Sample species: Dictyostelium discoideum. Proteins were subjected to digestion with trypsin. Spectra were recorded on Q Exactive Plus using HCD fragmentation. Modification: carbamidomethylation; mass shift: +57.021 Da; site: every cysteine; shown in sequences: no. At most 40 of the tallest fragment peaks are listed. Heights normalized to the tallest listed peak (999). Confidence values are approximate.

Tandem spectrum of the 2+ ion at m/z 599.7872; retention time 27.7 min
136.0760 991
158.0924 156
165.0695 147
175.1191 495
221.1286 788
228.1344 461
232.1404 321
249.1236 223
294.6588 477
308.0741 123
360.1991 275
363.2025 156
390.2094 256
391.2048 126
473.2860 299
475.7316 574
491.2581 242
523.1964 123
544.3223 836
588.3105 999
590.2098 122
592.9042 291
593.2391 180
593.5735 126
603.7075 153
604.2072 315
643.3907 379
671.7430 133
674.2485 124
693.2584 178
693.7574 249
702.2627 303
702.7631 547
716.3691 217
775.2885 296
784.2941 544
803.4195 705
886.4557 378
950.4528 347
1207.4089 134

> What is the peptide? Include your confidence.
TFM[+15.9949]CVALQGR
Estimated probability: 99%

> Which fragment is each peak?
y1-NH3 158.0924, y1 175.1191, a2 221.1286, y2 232.1404, b2 249.1236, y3 360.1991, y4 473.2860, y8^2 475.7316, y5 544.3223, y6 643.3907, y7 803.4195, y8-CH4SO 886.4557, y8 950.4528

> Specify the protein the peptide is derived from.
Discoidin-1 subunit A (dscA-1, P02886), residues 70 to 79; the same sequence is also encoded elsewhere (other genes: 2).

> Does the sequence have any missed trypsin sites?
No missed sites.